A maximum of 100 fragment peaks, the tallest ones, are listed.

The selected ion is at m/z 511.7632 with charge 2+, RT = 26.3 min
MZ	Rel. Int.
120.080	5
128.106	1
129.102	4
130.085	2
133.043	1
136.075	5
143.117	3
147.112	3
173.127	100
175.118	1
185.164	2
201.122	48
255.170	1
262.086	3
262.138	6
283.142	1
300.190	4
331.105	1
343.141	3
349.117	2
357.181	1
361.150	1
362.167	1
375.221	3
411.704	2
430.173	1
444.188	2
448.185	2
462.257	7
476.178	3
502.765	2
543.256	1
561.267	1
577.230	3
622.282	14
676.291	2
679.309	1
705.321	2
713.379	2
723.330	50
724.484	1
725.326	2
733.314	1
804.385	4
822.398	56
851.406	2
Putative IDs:
* SLVTC(+57.02)SLDK | 99%
Molecular formula: C42H75N11O16S
Share of listed intensity explained: 89%
Cleavages seen: 7 of 8
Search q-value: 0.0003
Protein's organism: Caenorhabditis elegans
Order taken from the database: S1-L2
Assigned peaks: 129.102 y1-H2O+ | 130.085 y1-NH3+ | 133.043 immonium C(cam) | 147.112 y1+ | 173.127 a2+ | 201.122 b2+ | 262.086 TC(+57.02) internal | 262.138 y2+ | 300.190 b3+ | 331.105 TC(+57.02)S-H2O internal | 343.141 VTC(+57.02)-H2O internal | 349.117 TC(+57.02)S internal | 361.150 VTC(+57.02) internal | 362.167 y6++ | 375.221 y3+ | 411.704 y7++ | 448.185 VTC(+57.02)S internal | 462.257 y4+ | 476.178 C(+57.02)SLD internal | 543.256 b5-H2O+ | 561.267 b5+ | 622.282 y5+ | 705.321 y6-H2O+ | 723.330 y6+ | 804.385 y7-H2O+ | 822.398 y7+

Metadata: Taxon: Caenorhabditis elegans. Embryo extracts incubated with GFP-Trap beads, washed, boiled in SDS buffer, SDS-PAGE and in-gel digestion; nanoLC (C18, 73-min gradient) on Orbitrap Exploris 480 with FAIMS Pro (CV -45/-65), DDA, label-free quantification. The sample: material: embryos; treatment: heat stress (26 °C); extract: GFP-Trap immunoprecipitation. The digestion used trypsin. Instrument: Orbitrap Exploris 480; fragmentation: HCD.